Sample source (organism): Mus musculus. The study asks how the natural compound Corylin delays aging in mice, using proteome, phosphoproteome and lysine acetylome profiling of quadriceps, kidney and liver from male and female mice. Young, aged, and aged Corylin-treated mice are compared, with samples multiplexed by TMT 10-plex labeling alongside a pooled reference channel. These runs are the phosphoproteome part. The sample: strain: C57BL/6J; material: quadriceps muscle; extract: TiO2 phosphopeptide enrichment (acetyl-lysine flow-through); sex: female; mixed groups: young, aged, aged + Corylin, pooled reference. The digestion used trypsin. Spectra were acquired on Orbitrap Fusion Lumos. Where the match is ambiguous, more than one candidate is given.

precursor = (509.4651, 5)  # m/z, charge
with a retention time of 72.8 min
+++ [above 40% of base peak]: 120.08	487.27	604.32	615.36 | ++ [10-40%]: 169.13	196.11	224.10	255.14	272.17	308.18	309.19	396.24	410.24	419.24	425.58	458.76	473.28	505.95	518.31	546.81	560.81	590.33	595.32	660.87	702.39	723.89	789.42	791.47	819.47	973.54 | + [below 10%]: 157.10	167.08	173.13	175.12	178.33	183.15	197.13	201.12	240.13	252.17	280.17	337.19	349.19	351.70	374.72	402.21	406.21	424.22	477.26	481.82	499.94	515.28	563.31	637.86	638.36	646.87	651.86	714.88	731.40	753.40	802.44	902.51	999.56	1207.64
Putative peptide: [TMT6plex]-RTFGGAPGFSLGS[Phospho]PLSSPVFPR, high
Mods: a TMT 6/10/11-plex tag on the N-terminus and phosphorylation on S13 | Calculated monoisotopic mass: 2542.2936 Da | Precursor mass error: -1.8 ppm | Matched intensity: 74% | Bond coverage: 16 of 21 | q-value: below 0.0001 | Order taken from the database: R1-G5, G12-S13
Peak annotations: imm F 120.08 | PV-CO internal 169.13 | SL-CO internal 173.13 | y1 175.12 | PV internal 197.13 | SL internal 201.12 | y2-NH3 255.14 | y2 272.17 | y5++ 308.18 | y6++ 351.70 | b5++ 374.72 | y3-NH3 402.21 | b6++ 410.24 | y3 419.24 | b7++ 458.76 | b8++ 487.27 | y4 518.31 | b9++ 560.81 | y11-H3PO4++ 563.31 | b10-H2O++ 595.32 | b10++ 604.32 | y5 615.36 | b11-H2O++ 651.86 | b11++ 660.87 | y6 702.39 | b13-H3PO4++ 723.89 | b5-NH3 731.40 | y7 789.42 | a6 791.47 | b6-NH3 802.44 | b6 819.47 | y8 902.51 | b8 973.54 | y9 999.56 | b10 1207.64